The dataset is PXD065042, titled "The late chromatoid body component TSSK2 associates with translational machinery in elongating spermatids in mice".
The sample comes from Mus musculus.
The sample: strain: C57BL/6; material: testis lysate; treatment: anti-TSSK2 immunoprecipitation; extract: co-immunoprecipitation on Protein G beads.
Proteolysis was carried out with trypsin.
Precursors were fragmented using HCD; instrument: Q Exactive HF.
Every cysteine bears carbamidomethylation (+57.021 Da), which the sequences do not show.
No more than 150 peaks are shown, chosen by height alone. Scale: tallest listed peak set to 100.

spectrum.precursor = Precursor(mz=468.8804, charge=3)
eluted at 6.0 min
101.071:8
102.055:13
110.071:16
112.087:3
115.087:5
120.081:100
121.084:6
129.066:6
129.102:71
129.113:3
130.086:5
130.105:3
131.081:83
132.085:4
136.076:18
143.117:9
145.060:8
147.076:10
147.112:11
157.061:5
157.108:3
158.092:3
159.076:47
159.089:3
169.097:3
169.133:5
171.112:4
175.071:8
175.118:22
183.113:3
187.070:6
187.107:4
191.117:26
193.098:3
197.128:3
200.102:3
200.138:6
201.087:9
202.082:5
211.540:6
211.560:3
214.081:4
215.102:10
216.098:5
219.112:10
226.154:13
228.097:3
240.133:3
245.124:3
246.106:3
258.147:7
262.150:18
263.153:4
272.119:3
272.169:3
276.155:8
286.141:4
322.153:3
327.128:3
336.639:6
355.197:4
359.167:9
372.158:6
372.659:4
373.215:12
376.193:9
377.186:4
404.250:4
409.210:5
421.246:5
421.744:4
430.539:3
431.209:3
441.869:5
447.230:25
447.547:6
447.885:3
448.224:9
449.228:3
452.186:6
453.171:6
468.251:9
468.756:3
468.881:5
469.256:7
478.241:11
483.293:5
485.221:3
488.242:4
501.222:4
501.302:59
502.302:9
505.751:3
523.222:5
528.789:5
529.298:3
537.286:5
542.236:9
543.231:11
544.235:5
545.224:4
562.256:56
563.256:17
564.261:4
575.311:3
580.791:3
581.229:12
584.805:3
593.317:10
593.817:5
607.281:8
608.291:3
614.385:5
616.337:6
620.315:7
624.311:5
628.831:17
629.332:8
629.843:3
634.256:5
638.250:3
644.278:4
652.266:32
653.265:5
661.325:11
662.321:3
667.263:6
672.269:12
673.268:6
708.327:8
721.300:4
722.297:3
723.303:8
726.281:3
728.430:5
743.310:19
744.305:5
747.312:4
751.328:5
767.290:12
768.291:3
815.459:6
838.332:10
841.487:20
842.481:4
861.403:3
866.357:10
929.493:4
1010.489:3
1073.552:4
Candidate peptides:
#1 DGYRKNEGYM(+15.99)R: 80%
Peak labels: immonium E 102.055, immonium R-NH3 112.087, immonium R 129.113, immonium Y 136.076, a(2) 145.060, y(1)-H2O 157.108, y(1)-NH3 158.092, y(1) 175.118, y(2) 322.153, b(6)-NH3²⁺ 359.167, y(10)³⁺ 430.539, parent-CH4SO³⁺ 447.547, parent-CH4SO³⁺+i 447.885, parent³⁺ 468.881, y(4)-CH4SO 478.241, y(3) 485.221, y(4) 542.236, y(5)-CH4SO 607.281, b(5) 620.315